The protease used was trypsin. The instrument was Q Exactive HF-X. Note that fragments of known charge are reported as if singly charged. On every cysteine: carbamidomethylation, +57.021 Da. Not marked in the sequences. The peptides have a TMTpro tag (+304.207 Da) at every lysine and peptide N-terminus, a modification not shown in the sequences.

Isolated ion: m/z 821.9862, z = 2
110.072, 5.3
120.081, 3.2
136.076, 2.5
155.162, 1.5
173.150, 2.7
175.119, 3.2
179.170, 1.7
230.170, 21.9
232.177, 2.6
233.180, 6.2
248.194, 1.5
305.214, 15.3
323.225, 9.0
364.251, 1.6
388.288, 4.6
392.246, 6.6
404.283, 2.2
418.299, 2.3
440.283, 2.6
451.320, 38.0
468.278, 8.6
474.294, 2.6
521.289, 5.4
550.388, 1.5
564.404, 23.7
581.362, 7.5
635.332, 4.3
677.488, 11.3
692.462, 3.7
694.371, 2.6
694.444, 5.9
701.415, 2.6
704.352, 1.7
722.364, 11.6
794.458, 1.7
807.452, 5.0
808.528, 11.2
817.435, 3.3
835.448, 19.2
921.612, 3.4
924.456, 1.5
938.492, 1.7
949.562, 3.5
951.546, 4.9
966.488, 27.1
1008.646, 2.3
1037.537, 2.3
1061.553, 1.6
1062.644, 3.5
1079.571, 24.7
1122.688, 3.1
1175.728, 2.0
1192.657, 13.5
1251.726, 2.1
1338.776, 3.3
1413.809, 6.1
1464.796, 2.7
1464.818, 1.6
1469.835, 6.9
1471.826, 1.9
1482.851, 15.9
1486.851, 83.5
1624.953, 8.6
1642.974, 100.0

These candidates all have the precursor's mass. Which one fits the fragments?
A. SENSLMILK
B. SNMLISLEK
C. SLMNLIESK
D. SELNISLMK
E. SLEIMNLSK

A, that is, SENSLMILK. The b and y ions that match come to 16 for A, 4 for B, 4 for C, 6 for D and 4 for E.

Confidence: almost certain, 99%
Labelled peaks: whole tag at 305.214; a1+ at 364.251; b1+ at 392.246; y1+ at 451.320; b2+ at 521.289; y2+ at 564.404; b3+ at 635.332; y3+ at 677.488; a4+ at 694.371; b4-H2O+ at 704.352; b4+ at 722.364; a5+ at 807.452; y4+ at 808.528; b5-H2O+ at 817.435; b5+ at 835.448; y5+ at 921.612; a6+ at 938.492; b6+ at 966.488; y6+ at 1008.646; b7-H2O+ at 1061.553; b7+ at 1079.571; y7+ at 1122.688; b8+ at 1192.657; y8+ at 1251.726; p+ at 1642.974